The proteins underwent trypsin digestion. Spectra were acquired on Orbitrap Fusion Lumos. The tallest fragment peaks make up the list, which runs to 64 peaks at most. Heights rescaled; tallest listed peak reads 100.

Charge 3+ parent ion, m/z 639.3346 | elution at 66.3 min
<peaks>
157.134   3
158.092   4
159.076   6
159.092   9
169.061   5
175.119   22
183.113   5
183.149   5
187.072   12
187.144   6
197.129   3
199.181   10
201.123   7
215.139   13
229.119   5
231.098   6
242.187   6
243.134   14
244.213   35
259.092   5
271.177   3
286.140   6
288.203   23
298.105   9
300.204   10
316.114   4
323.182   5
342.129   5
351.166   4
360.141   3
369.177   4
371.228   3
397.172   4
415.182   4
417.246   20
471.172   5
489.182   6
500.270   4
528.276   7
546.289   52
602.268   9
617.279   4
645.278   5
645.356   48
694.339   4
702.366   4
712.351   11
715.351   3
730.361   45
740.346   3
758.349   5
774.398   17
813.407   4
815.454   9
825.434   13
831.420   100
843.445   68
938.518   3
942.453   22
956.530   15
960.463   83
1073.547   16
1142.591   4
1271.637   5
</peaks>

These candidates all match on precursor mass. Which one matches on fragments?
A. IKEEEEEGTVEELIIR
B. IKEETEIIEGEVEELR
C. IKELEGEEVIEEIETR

IKEETEIIEGEVEELR (B).

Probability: 0.99
Identified fragments:
- y1, 175.119
- y2, 288.203
- y3, 417.246
- y4, 546.289
- y5, 645.356
- y5++, 323.182
- y6, 774.398
- y7, 831.420
- y8, 960.463
- y9, 1073.547
- b2, 242.187
- b3, 371.228
- b4, 500.270
- b6, 730.361
- b7, 843.445
- b8, 956.530
- b10, 1142.591
- b11, 1271.637
- y1-NH3, 158.092
- y2-NH3, 271.177
- y4-H2O, 528.276
- y7-H2O, 813.407
- y8-H2O, 942.453
- b6-H2O, 712.351
- b7-H2O, 825.434
- b8-H2O, 938.518
- a6, 702.366
- a7, 815.454
- int EG-CO, 159.076
- int EG-H2O, 169.061
- int EG, 187.072
- int EV-CO, 201.123
- int EI-CO, 215.139
- int EV, 229.119
- int ET, 231.098
- int EI, 243.134
- int EE, 259.092
- int GEV, 286.140
- int EGE-H2O, 298.105
- int EGE, 316.114
- int EET-H2O, 342.129
- int EET, 360.141
- int EGEV, 415.182
- int EETE, 489.182